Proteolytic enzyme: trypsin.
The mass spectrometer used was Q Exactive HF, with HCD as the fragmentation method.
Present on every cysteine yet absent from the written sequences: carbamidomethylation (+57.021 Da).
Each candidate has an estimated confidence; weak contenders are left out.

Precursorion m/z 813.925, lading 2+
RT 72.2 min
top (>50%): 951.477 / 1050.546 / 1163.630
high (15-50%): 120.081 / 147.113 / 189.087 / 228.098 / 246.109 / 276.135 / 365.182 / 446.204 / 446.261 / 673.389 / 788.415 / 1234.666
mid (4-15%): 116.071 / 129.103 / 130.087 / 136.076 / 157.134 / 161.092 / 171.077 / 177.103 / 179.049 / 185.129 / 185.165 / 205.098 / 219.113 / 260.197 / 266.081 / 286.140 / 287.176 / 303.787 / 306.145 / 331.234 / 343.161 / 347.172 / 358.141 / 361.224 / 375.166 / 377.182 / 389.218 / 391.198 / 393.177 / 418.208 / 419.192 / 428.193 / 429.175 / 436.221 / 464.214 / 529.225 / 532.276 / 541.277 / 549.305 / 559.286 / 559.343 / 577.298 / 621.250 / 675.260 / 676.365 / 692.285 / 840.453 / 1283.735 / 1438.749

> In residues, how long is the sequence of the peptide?
It contains 15 residues.

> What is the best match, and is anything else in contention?
1) STGFALVYDNLDALK (confidence 99%)

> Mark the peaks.
951.48 (y8), 1050.55 (y9), 1163.63 (y10), 1234.67 (y11), 228.10 (b3-H2O), 120.08 (F immonium), 365.18 (a4), 446.20 (b5-H2O), 276.14 (int. GFA), 788.42 (y7), 446.26 (y4), 673.39 (y6), 189.09 (b2), 246.11 (b3), 147.11 (y1), 331.23 (y3), 577.30 (b6), 177.10 (int. GF-CO), 464.21 (b5), 205.10 (int. GF), 559.29 (b6-H2O), 171.08 (b2-H2O), 393.18 (b4), 136.08 (Y immonium), 306.15 (int. TGF), 375.17 (b4-H2O), 260.20 (y2), 129.10 (y1-H2O), 549.31 (a6), 389.22 (int. GFAL), 185.13 (int. AL), 161.09 (a2), 436.22 (a5), 559.34 (y5), 219.11 (int. FA), 377.18 (int. TGFA), 157.13 (int. AL-CO), 1438.75 (y13), 130.09 (y1-NH3), 343.16 (int. DNL), 676.37 (b7)

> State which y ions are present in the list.
y1, y2, y3, y4, y5, y6, y7, y8, y9, y10, y11 and y13.

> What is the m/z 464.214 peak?
For m/z 464.214, the assignment is b5: the first 5 residues (STGFA), charge 1+.